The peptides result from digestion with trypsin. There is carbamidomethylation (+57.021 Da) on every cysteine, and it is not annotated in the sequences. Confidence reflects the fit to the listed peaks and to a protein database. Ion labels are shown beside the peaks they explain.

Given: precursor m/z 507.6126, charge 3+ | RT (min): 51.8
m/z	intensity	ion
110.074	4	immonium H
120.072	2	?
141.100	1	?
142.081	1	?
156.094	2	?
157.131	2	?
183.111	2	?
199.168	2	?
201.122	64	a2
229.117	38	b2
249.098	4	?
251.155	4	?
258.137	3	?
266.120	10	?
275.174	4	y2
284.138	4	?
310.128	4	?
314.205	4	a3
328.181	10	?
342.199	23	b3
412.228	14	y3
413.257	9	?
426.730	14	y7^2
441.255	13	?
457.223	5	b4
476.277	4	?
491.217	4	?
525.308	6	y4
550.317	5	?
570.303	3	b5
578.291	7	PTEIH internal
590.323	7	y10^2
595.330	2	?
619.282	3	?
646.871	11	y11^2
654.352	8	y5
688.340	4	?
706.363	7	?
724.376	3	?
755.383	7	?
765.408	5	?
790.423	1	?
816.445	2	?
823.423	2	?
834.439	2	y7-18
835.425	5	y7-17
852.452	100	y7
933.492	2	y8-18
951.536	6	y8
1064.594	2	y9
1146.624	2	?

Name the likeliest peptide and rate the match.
{"DILDIVPTEIHQK": "confident"}

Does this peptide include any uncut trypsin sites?
No missed cleavages.

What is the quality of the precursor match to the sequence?
Against the calculated m/z of 507.6155, the error is -5.7 ppm.

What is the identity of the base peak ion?
It is y7 at m/z 852.452: the last 7 residues (PTEIHQK), charge 1+.

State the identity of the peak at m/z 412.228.
Peak at m/z 412.228, assigned y3: the last 3 residues (HQK), charge 1+.